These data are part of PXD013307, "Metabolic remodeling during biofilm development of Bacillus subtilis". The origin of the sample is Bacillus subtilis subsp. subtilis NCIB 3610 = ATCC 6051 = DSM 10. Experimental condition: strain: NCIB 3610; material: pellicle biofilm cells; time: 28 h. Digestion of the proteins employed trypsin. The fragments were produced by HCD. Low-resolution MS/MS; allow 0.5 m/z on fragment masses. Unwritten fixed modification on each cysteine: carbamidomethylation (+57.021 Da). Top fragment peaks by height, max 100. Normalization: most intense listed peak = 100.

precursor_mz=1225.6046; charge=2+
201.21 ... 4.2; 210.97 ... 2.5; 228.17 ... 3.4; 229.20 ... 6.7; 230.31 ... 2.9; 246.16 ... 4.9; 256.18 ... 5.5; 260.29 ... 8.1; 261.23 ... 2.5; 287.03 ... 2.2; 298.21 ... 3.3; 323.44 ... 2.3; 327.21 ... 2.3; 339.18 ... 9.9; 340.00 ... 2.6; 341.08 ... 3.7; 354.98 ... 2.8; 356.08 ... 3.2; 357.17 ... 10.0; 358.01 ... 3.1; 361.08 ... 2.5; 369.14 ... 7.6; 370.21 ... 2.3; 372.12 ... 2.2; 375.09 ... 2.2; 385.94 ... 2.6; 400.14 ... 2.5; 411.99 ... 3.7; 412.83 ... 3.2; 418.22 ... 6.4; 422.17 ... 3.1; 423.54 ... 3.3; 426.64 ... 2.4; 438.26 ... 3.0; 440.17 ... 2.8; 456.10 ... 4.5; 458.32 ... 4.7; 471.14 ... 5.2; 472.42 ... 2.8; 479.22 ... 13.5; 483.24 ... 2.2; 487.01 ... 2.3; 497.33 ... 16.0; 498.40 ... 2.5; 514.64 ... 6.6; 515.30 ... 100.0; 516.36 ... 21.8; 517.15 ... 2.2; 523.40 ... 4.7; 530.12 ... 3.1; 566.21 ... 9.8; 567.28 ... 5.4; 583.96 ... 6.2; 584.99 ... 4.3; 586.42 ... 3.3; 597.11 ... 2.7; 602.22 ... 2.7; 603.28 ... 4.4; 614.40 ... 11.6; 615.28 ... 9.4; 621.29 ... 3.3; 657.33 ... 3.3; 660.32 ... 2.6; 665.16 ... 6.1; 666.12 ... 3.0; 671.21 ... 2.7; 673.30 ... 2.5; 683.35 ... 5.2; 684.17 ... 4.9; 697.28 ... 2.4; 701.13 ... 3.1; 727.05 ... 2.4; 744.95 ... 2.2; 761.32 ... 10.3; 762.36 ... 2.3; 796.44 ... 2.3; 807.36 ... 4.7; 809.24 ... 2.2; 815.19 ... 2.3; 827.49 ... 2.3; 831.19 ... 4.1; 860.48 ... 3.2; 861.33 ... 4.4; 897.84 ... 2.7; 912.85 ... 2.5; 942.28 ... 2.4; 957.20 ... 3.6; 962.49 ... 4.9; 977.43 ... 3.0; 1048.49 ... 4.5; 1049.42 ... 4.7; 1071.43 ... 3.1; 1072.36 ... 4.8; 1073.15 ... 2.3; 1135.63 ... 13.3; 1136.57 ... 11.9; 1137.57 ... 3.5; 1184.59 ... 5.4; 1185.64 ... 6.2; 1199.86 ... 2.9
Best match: EVQTGSVEENEISSTVM(ox)VPGTLK (confidence 99%)
Modified residues: oxidation on M17
Formula: C102H172N26O41S
Mass error: +2.1 ppm
Explained intensity: 44%
Bond coverage: 11 of 22
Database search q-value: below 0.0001
Protein's organism: Bacillus subtilis
Stretches of unproven order: E1-V2, G5-S6, V7-I12, S14-T15, V18-P19, G20-T21, L22-K23
Fragment assignments: 201.21 -> a2; 229.20 -> b2; 260.29 -> y2; 339.18 -> b3-H2O; 357.17 -> b3; 358.01 -> b3 isotope; 418.22 -> y4; 440.17 -> b4-H2O; 458.32 -> b4; 497.33 -> y5-H2O or b5-H2O; 515.30 -> y5 or b5; 602.22 -> b6; 614.40 -> y6; 683.35 -> b7-H2O; 761.32 -> y7; 762.36 -> y7 isotope; 860.48 -> y8; 1048.49 -> y10; 1135.63 -> y11; 1136.57 -> y11 isotope; 1184.59 -> b11-H2O